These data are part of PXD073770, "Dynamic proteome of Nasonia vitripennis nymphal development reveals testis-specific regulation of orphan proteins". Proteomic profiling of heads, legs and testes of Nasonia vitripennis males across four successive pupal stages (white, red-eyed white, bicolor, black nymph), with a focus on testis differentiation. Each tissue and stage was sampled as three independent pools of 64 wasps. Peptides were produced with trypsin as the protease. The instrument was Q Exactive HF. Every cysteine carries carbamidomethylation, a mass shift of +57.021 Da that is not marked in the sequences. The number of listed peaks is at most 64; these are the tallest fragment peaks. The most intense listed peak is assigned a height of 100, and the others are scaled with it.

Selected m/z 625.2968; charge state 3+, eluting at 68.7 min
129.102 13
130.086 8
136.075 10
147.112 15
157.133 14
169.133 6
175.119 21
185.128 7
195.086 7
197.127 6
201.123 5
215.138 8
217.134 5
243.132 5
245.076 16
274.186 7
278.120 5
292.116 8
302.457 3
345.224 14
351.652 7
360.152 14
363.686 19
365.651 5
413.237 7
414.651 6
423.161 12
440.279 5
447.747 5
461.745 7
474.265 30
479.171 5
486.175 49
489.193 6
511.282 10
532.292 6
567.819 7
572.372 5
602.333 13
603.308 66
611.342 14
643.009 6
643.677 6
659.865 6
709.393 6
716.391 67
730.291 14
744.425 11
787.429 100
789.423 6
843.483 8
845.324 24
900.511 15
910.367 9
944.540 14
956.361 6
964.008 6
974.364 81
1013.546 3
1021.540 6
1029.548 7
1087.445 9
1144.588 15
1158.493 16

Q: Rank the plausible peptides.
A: HSM[Oxidation]NPFDEIAIEEAVR
P(correct): 99%

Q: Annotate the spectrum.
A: 157.133 is internal IA-CO | 175.119 is y1 | 185.128 is internal IA | 215.138 is internal EI-CO | 243.132 is internal EI | 245.076 is internal DE | 274.186 is y2 | 292.116 is b5(2+) | 345.224 is y3 | 360.152 is internal PFD | 365.651 is b6(2+) | 414.651 is b7-NH3(2+) | 423.161 is b7(2+) | 474.265 is y4 | 479.171 is b8-NH3(2+) | 486.175 is b4 | 489.193 is internal PFDE | 603.308 is y5 | 716.391 is y6 | 730.291 is b6 | 787.429 is y7 | 845.324 is b7 | 900.511 is y8 | 910.367 is b8-CH4SO | 956.361 is b8-H2O | 974.364 is b8 | 1029.548 is y9 | 1087.445 is b9 | 1144.588 is y10 | 1158.493 is b10

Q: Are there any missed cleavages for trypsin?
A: The peptide contains none.

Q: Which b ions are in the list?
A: b4, b5, b6, b7, b8, b9 and b10.

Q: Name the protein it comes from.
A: Electron transfer flavoprotein subunit beta (100114751, A0A7M7G9M9), residues 34 to 49.

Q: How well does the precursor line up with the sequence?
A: Taking 625.2965 as the calculated m/z, the error equals +0.5 ppm.